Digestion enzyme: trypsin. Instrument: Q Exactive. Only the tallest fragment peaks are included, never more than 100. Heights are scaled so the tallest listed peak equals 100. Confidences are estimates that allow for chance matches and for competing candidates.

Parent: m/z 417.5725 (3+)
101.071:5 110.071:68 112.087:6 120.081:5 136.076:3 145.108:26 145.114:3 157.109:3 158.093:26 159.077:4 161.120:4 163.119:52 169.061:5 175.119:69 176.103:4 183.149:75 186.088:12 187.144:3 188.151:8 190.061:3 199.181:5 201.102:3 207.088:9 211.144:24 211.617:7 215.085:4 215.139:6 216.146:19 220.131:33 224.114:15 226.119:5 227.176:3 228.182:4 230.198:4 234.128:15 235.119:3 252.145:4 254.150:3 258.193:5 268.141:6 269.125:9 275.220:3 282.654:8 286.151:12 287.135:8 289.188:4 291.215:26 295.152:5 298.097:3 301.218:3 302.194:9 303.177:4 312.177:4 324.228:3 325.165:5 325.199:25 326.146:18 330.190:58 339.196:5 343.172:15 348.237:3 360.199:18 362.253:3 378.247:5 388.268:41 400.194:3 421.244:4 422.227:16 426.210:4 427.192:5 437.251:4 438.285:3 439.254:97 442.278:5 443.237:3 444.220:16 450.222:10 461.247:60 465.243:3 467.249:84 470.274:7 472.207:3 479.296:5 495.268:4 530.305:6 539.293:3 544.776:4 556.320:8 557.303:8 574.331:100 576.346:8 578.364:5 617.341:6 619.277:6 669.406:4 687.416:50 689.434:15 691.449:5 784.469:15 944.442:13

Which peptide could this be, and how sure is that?
(+144.10)-ANHPLLTGQR (firm)

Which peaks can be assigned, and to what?
ion	m/z
y1 +R	175.119
y2 +Q	303.177
y3 +G	360.199
y4 +T	461.247
y5 +L	574.331
y6 +L	687.416
y7 +P	784.469
b1 +(+144.10)-A	216.146
b2 +N	330.190
b3 +H	467.249
b3 2+	234.128
b4 2+ +P	282.654
b5 2+ +L	339.196
y1-H2O	157.109
y1-NH3	158.093
y2-NH3	286.151
y3-NH3	343.172
y4-H2O	443.237
y4-NH3	444.220
y5-H2O	556.320
y5-NH3	557.303
y6-H2O	669.406
b2-H2O	312.177
b3-NH3	450.222
a1	188.151
a2	302.194
a3	439.254
internal TG	159.077
internal PL-CO	183.149
internal GQ	186.088
internal LT-CO	187.144
internal LL-CO	199.181
internal PL	211.144
internal LT	215.139
internal LL	227.176
internal HP	235.119
internal TGQ-H2O	269.125
internal TGQ	287.135
internal PLL	324.228
imm(Q)	101.071
imm(H)	110.071
imm(R-NH3)	112.087
cleaved tag	145.108

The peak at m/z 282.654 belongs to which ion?
The signal at m/z 282.654 corresponds to b4 2+, namely the first 4 residues (ANHP), charge 2+.